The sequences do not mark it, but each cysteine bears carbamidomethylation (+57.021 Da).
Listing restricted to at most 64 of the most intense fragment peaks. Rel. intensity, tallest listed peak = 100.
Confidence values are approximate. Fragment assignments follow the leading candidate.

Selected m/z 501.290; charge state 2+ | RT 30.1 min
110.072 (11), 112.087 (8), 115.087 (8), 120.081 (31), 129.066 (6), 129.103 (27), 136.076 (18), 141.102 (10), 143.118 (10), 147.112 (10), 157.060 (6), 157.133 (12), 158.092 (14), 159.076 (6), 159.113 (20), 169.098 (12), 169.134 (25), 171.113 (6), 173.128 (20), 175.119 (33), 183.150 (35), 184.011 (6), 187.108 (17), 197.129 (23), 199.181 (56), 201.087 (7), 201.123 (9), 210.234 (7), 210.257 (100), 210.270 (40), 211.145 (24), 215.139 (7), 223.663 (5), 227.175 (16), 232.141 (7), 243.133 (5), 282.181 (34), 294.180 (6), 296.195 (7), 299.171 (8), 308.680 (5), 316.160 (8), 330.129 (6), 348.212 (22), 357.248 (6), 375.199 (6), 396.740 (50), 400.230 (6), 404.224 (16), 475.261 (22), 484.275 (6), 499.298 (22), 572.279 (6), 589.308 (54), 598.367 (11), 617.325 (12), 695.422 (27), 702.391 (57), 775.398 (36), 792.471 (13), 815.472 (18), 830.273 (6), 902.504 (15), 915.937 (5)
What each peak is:
| m/z | ion |
|---|---|
| 175.119 | y1 +R |
| 232.141 | y2 +G |
| 404.224 | y4 +AT |
| 475.261 | y5 +A |
| 589.308 | y6 +N |
| 702.391 | y7 +I |
| 815.472 | y8 +I |
| 902.504 | y9 +S |
| 187.108 | b2 +VS |
| 598.367 | b6 |
| 158.092 | y1-NH3 |
| 316.160 | y3-NH3 |
| 572.279 | y6-NH3 |
| 169.098 | b2-H2O |
| 282.181 | b3-H2O |
| 159.113 | a2 |
| 299.171 | int. INA |
| 112.087 | Imm-R-NH3 |
Leading candidate: VSIINAATGR
Probability: 0.99
Share of listed intensity explained: 31%
Cleavages seen: 8 of 9
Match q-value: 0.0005
Precursor neutral mass: 1000.565 Da

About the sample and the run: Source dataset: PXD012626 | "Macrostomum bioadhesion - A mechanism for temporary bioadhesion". Organism(s): Macrostomum lignano. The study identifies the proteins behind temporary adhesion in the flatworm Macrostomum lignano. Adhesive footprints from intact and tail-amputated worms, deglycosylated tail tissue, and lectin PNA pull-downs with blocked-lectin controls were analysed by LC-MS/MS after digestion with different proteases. Conditions of this sample: strain: DV1. The peptides result from digestion with trypsin. Data were collected with HCD fragmentation on Q Exactive.